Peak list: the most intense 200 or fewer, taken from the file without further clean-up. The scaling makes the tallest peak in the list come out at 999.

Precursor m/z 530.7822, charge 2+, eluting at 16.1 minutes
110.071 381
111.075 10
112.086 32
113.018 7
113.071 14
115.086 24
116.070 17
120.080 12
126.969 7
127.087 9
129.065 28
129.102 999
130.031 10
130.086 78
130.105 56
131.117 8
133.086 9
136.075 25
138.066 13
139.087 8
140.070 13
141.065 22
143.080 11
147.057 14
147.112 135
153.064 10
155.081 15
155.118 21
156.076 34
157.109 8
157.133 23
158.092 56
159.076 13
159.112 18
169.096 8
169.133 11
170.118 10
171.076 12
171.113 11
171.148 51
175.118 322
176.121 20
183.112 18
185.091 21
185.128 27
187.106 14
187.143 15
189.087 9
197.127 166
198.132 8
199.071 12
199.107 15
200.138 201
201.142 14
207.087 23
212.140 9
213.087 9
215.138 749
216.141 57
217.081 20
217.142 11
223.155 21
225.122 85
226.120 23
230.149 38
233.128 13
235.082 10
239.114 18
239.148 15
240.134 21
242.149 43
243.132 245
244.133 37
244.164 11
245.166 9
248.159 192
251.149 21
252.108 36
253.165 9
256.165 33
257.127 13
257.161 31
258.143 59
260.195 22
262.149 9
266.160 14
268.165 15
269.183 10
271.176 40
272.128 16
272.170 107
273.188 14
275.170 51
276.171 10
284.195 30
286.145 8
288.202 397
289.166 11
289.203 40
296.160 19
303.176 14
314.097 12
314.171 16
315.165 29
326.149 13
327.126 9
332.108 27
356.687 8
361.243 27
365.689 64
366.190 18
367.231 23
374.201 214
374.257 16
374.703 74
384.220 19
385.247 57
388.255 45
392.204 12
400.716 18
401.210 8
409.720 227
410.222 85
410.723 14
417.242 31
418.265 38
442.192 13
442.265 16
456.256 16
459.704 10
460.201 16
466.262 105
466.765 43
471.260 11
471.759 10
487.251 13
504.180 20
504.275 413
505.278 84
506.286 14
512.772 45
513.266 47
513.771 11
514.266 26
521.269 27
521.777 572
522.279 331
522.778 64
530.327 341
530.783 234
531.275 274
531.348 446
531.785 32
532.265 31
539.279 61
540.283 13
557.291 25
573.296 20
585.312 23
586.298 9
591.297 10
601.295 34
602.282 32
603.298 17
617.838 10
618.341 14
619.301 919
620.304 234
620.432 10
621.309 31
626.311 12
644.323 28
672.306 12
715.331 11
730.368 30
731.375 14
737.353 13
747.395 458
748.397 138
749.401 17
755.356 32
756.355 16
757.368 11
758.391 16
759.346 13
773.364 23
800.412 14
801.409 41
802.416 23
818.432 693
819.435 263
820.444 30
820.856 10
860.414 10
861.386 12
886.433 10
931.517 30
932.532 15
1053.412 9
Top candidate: ELAKDSELR, 99%
PTMs: none; Error: -5.8 ppm; Intensity explained: 61%; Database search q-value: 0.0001; Protein match: KRR1 small subunit processome component homolog (KRR1, Q13601); Residues: 227-235; Species: Homo sapiens; Order not fixed by the main ion series: none
Explained peaks: immonium R-NH3 112.086, y1-H2O 157.109, LA-CO internal 157.133, y1-NH3 158.092, y1 175.118, y1 M+1 176.121, LA internal 185.128, SE-CO internal 189.087, SE-H2O internal 199.071, AK internal 200.138, AK internal M+1 201.142, a2 215.138, a2 M+1 216.141, SE internal 217.081, b2-H2O 225.122, b2 243.132, b2 M+1 244.133, y2-NH3 271.176, y2 288.202, y2 M+1 289.203, b3-H2O 296.160, DSE-H2O internal 314.097, b3 314.171, AKD internal 315.165, DSE internal 332.108, y6-NH3(2+) 365.689, y6-NH3(2+) M+1 366.190, y6(2+) 374.201, y6(2+) M+1 374.703, y7-H2O(2+) 400.716, y7-NH3(2+) 401.210, y7(2+) 409.720, y7(2+) M+1 410.222, y7(2+) M+2 410.723, y3 417.242, b4 442.265, KDSE internal 460.201, y8(2+) 466.262, y8(2+) M+1 466.765, y4-NH3 487.251, y4 504.275, y4 M+1 505.278, y4 M+2 506.286, precursor-H2O(2+) 521.777, precursor-H2O(2+) M+1 522.279, precursor-H2O(2+) M+2 522.778, precursor(2+) 530.783, b5-H2O 539.279, b5-H2O M+1 540.283, b5 557.291, y5-H2O 601.295, y5 619.301, y5 M+1 620.304, y5 M+2 621.309, b6-H2O 626.311, b6 644.323, y6-NH3 730.368, y6-NH3 M+1 731.375, y6 747.395, y6 M+1 748.397, y6 M+2 749.401, b7-H2O 755.356, b7-H2O M+1 756.355, b7 773.364, y7-NH3 801.409, y7-NH3 M+1 802.416, y7 818.432, y7 M+1 819.435, y7 M+2 820.444, y8 931.517

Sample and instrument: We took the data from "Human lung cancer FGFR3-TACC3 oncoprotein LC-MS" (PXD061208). organism=Homo sapiens. The study looks for interaction partners that may mediate oncogenesis driven by the FGFR3-TACC3 fusion in lung cancer. FLAG immunoprecipitates from A549 cells expressing FGFR3 or one of two FGFR3-TACC3 fusion variants (FTS, FTL) were analysed by label-free quantitative proteomics. Recorded for this sample: strain: A549; material: cell lysate immunoprecipitate; extract: anti-FLAG immunoprecipitation. Cleaved with trypsin. Mass spectrometer Orbitrap Exploris 480, fragmentation HCD.